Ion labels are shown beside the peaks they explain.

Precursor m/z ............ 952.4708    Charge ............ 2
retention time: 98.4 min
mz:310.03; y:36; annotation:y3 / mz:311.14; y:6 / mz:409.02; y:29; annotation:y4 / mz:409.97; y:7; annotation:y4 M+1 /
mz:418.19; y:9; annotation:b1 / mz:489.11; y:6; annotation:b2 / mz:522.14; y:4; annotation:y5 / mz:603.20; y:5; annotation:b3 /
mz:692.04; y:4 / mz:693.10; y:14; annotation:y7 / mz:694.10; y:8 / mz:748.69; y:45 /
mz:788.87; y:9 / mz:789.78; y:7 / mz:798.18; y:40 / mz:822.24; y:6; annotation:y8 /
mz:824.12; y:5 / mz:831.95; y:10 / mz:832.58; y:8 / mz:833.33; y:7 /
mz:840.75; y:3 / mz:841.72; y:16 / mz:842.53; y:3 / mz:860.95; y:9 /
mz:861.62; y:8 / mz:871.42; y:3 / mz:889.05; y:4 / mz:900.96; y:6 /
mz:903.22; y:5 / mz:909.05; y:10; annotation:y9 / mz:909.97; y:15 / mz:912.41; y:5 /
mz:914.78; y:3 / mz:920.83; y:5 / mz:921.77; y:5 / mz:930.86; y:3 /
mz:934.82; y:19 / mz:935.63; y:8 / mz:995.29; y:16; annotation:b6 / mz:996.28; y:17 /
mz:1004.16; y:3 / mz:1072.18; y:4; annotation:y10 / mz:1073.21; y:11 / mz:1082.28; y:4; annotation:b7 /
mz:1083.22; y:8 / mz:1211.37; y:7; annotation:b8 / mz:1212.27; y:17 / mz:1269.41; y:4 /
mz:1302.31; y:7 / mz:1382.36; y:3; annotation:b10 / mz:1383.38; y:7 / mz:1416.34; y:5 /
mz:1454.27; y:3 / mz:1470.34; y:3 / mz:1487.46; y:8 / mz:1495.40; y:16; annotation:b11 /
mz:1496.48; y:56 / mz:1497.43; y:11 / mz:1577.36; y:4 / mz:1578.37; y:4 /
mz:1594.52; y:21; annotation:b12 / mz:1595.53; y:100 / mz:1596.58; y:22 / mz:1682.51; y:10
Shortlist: {"(tmtpro)-LANTQYSEGNIVSGM(ox)": "secure"}
Modified residues: a TMTpro tag on the N-terminus and oxidation on M15
Theoretical neutral mass: 1902.9318 Da
Explained intensity: 26%
Bond coverage: 10 of 14
Source protein: Gp16.2 (16.2, B6V2Q7)
Precursor neutral mass: 1902.927 Da

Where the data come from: The sample derives from Bacillus phage SPO1. Experimental condition: material: phage-infected cell lysate; extract: soluble protein after heat treatment (PISA); multiplexed conditions: buffer control, 3′3′-cGAMP 200 µM, 3′3′-cGG 200 µM; heat gradient 48–58 °C. The digesting enzyme was trypsin. Mass spectrometer: Orbitrap Eclipse. Fragmentation method: CID. Fragment m/z values are accurate only to about 0.5.